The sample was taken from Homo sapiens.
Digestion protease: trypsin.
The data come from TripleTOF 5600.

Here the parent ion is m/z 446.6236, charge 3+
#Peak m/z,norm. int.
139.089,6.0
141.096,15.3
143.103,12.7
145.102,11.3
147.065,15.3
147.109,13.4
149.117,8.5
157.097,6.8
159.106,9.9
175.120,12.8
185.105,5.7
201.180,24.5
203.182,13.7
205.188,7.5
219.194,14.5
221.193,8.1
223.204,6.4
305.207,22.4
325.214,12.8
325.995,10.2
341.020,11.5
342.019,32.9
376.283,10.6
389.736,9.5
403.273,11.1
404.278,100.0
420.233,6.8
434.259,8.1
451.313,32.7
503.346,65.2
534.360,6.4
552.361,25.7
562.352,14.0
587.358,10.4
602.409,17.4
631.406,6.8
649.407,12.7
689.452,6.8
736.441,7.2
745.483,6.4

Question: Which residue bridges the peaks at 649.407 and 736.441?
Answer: Between the peaks lies a gap of 87.034, matching serine (S), for which the residue mass is 87.032.

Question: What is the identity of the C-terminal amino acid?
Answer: That is lysine (K).

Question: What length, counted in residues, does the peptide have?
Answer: Number of residues: 7.

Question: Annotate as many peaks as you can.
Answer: y1 +K[iTRAQ8plex] (451.313) | y2 +T (552.361) | y3 +P (649.407) | y3 2+ (325.214) | y4 +S (736.441) | b1 +[iTRAQ8plex]-V (404.278) | b2 +V (503.346) | b3 +V (602.409) | b4 +S (689.452) | y2-H2O (534.360) | y3-H2O (631.406) | a1 (376.283) | tag ion (305.207)

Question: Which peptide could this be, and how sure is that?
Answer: [iTRAQ8plex]-VVVSPTK[iTRAQ8plex]
Confidence: almost certain, 99%
Not ruled out: -

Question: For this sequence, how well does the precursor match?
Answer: Calculated m/z: 446.6253; error: -3.7 ppm.

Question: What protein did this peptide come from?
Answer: Nucleolin (NCL, P19338), residues 64 to 70.